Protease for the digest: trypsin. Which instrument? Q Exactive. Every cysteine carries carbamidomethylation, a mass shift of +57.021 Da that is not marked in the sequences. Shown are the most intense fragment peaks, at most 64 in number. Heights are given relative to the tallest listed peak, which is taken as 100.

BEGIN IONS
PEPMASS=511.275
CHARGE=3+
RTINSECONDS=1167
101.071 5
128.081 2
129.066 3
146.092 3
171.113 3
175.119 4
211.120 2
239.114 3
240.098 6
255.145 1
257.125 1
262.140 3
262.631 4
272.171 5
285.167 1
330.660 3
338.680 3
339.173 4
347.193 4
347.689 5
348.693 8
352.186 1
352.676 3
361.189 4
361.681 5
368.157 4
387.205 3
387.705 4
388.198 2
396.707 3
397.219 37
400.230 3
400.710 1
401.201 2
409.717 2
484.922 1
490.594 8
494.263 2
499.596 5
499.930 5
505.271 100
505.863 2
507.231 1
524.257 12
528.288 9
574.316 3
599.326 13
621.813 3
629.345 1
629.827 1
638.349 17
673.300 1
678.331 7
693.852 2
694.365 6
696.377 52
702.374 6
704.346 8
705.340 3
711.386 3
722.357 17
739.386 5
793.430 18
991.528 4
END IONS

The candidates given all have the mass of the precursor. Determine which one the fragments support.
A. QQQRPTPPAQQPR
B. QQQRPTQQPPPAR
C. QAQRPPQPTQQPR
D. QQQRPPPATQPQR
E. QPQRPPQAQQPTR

A. Matching b and y ions: 14 for A, 9 for B, 6 for C, 9 for D and 3 for E.

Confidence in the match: 0.99
What each peak is: 175.119 -> y1, 272.171 -> y2, 400.230 -> y3, 528.288 -> y4, 599.326 -> y5, 696.377 -> y6, 348.693 -> y6++, 793.430 -> y7, 397.219 -> y7++, 991.528 -> y9, 574.316 -> y10++, 702.374 -> y12++, 257.125 -> b2, 739.386 -> b6, 255.145 -> y2-NH3, 629.345 -> y11-H2O++, 239.114 -> b2-H2O, 240.098 -> b2-NH3, 368.157 -> b3-NH3, 524.257 -> b4-NH3, 262.140 -> b4-H2O++, 262.631 -> b4-NH3++, 722.357 -> b6-NH3, 361.189 -> b6-H2O++, 361.681 -> b6-NH3++, 409.717 -> b7-H2O++, 101.071 -> a1, 711.386 -> a6, 505.271 -> prec-H2O+++, 285.167 -> QR internal